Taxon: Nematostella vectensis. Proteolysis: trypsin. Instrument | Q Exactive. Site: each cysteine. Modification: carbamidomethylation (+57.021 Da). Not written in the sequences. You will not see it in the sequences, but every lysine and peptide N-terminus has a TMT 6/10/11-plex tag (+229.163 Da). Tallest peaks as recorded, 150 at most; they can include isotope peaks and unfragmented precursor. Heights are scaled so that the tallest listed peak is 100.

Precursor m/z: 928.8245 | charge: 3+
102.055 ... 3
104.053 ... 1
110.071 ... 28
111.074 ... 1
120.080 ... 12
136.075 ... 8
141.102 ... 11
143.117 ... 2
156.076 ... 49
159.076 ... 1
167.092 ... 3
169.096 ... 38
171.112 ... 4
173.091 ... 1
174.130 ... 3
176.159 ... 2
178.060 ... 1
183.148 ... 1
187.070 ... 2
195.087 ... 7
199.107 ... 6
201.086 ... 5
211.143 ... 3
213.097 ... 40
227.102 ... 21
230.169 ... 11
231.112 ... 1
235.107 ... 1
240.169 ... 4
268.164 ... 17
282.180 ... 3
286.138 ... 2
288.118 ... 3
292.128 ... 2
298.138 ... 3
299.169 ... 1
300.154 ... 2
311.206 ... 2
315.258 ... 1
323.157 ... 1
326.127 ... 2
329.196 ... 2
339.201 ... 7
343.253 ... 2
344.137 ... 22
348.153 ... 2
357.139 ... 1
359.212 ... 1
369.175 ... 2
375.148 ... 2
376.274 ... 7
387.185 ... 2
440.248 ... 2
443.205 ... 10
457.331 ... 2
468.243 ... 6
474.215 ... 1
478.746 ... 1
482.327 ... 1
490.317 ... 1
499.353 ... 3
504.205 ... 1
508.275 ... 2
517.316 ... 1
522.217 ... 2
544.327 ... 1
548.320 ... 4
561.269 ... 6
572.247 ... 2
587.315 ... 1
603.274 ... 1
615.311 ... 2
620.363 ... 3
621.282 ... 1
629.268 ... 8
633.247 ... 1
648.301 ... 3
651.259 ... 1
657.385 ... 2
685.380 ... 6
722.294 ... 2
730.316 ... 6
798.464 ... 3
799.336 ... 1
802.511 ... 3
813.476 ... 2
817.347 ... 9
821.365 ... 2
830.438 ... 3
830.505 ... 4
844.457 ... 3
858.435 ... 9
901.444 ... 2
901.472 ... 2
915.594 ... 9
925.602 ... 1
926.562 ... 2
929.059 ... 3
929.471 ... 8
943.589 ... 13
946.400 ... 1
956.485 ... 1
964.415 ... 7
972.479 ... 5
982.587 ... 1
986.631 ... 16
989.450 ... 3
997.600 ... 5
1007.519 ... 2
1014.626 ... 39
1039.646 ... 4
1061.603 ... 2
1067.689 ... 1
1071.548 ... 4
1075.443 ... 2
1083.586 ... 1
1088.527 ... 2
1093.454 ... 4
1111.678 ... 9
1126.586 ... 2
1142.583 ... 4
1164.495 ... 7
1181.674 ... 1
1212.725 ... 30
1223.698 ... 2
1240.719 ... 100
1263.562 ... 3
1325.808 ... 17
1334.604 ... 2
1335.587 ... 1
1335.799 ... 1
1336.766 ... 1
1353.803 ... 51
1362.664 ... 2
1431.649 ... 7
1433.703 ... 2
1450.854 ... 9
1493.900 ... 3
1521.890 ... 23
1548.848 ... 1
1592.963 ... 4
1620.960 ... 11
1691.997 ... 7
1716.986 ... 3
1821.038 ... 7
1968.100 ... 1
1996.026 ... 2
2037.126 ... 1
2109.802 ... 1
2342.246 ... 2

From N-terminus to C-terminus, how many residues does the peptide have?
Its length is 24 residues.

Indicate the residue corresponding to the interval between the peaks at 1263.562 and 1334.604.
The difference is 71.042, which corresponds to alanine (A), residue mass 71.037.

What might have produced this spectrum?
LRPSFLAPELPAVAEFSTGEVMGH [0.99]

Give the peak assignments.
[(156.08, "y1"), (213.10, "y2"), (344.14, "y3"), (443.21, "y4"), (572.25, "y5"), (629.27, "y6"), (730.32, "y7"), (817.35, "y8"), (964.42, "y9"), (1093.45, "y10"), (1164.50, "y11"), (1263.56, "y12"), (1334.60, "y13"), (1431.65, "y14"), (343.25, "b1"), (499.35, "b2"), (830.51, "b5"), (943.59, "b6"), (1014.63, "b7"), (1111.68, "b8"), (1240.72, "b9"), (1353.80, "b10"), (1450.85, "b11"), (1521.89, "b12"), (1620.96, "b13"), (1692.00, "b14"), (1821.04, "b15"), (1968.10, "b16"), (2342.25, "b20"), (195.09, "y2-H2O"), (326.13, "y3-H2O"), (799.34, "y8-H2O"), (946.40, "y9-H2O"), (1075.44, "y10-H2O"), (482.33, "b2-NH3"), (813.48, "b5-NH3"), (926.56, "b6-NH3"), (997.60, "b7-NH3"), (1223.70, "b9-NH3"), (1335.80, "b10-H2O"), (1336.77, "b10-NH3"), (2037.13, "b17-H2O"), (315.26, "a1"), (802.51, "a5"), (915.59, "a6"), (986.63, "a7"), (1212.73, "a9"), (1325.81, "a10"), (1493.90, "a12"), (1592.96, "a13"), (141.10, "int AP-CO"), (143.12, "int AV-CO"), (159.08, "int TG"), (169.10, "int AP"), (171.11, "int AV"), (173.09, "int AE-CO"), (183.15, "int LP-CO"), (187.07, "int GE"), (199.11, "int PE-CO"), (201.09, "int AE"), (211.14, "int LP"), (227.10, "int PE"), (235.11, "int SF"), (268.16, "int PAV"), (282.18, "int LAP"), (286.14, "int GEV"), (288.12, "int TGE"), (298.14, "int APE"), (300.15, "int VAE"), (339.20, "int PAVA"), (348.15, "int AEF"), (375.15, "int STGE"), (387.19, "int TGEV"), (468.24, "int PAVAE"), (508.28, "int PELPA"), (615.31, "int PAVAEF"), (102.06, "Imm-E"), (104.05, "Imm-M"), (110.07, "Imm-H"), (120.08, "Imm-F"), (230.17, "whole tag"), (111.07, "Imm-H 13C")]

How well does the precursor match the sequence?
The mass error is -0.1 ppm, as the calculated m/z is 928.8246.

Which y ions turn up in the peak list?
y1, y2, y3, y4, y5, y6, y7, y8, y9, y10, y11, y12, y13 and y14.

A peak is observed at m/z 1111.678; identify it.
Assignment for m/z 1111.678: b8, i.e. the first 8 residues (LRPSFLAP), charge 1+.